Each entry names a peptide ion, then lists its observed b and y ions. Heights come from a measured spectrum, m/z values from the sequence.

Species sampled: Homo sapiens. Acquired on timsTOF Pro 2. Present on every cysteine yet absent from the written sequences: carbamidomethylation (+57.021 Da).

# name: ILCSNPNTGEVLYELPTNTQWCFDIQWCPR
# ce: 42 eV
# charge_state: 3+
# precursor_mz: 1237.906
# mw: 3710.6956
m/z,Intensität,Zuordnung
272.172,293,y2
387.206,146,b3
432.202,866,y3
588.281,133,b5
618.282,932,y4
641.279,999,y9^2
746.340,826,y5
859.424,333,y6
900.424,453,b8
905.893,173,y13^2
957.446,626,b9
974.451,160,y7
1004.943,373,y15^2
1061.485,519,y16^2
1086.488,146,b10
1121.520,146,y8
1126.007,586,y17^2
1185.557,386,b11
1207.538,480,y18^2
1264.080,893,y19^2
1281.550,706,y9
1298.641,160,b12
1406.646,133,y22^2
1461.704,133,b13
1467.630,320,y10
1562.718,333,y25^2
1590.747,506,b14

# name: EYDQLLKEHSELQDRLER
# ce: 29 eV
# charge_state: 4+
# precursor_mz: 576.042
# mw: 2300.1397
m/z,Intensität,Zuordnung
287.177,144,y4^2
408.720,397,y6^2
417.246,337,y3
465.262,439,y7^2
529.783,331,y8^2
573.299,999,y9^2
573.347,162,y4
622.301,391,b10^2
641.829,536,y10^2
706.350,541,y11^2
770.397,674,y12^2
826.939,205,y13^2
883.481,295,y14^2
1086.556,66,y17^2

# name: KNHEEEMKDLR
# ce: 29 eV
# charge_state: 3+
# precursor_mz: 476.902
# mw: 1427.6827
m/z,Intensität,Zuordnung
190.606,84,b3^2
243.145,151,b2
266.166,137,y4^2
288.203,999,y2
319.648,104,b5^2
331.686,43,y5^2
380.204,65,b3
384.170,134,b6^2
396.208,59,y6^2
403.230,346,y3
509.247,91,b4
525.250,143,y8^2
531.325,429,y4
593.780,159,y9^2
638.289,69,b5
650.801,175,y10^2
662.365,347,y5
767.332,108,b6
791.408,108,y6
898.372,33,b7
920.451,41,y7
1049.493,139,y8

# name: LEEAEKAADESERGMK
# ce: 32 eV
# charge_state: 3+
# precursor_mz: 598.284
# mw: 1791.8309
m/z,Intensität,Zuordnung
243.134,365,b2
335.175,117,y3
372.177,43,b3
418.700,113,y7^2
443.214,91,b4
479.230,261,b9^2
491.276,243,y4
547.251,117,y10^2
572.256,96,b5
587.267,52,b11^2
611.298,287,y11^2
620.318,52,y5
675.820,43,y12^2
707.350,287,y6
711.338,209,y13^2
729.839,204,b13^2
758.350,161,b14^2
771.388,169,b7
775.859,999,y14^2
836.393,230,y7
840.381,300,y15^2
951.420,356,y8
1022.457,387,y9
1093.494,100,y10
1221.589,109,y11

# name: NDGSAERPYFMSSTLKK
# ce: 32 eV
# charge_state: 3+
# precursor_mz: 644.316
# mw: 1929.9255
m/z,Intensität,Zuordnung
230.077,618,b2
576.372,708,y5
663.404,327,y6
679.368,926,y11^2
779.408,745,y13^2
908.949,999,y16^2

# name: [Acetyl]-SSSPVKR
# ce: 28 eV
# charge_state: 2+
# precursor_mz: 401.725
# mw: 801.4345
m/z,Intensität,Zuordnung
303.214,218,y2
402.282,192,y3
499.335,999,y4
586.367,165,y5
673.399,151,y6

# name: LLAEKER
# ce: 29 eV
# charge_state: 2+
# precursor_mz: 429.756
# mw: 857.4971
m/z,Intensität,Zuordnung
304.162,280,y2
432.257,157,y3
561.299,465,y4
632.336,999,y5
745.420,356,y6

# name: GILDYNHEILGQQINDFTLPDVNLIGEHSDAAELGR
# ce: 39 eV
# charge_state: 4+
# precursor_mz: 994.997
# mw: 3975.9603
m/z,Intensität,Zuordnung
399.224,999,b4
741.373,799,y14^2
797.915,539,b14^2
813.389,759,b7
818.400,200,y8
896.945,460,y17^2
1036.508,519,b18^2
1055.516,579,b9
1077.545,480,y20^2
1141.523,200,y11
1168.600,480,b10
1192.080,240,y22^2
1481.734,480,y14
1481.738,500,b13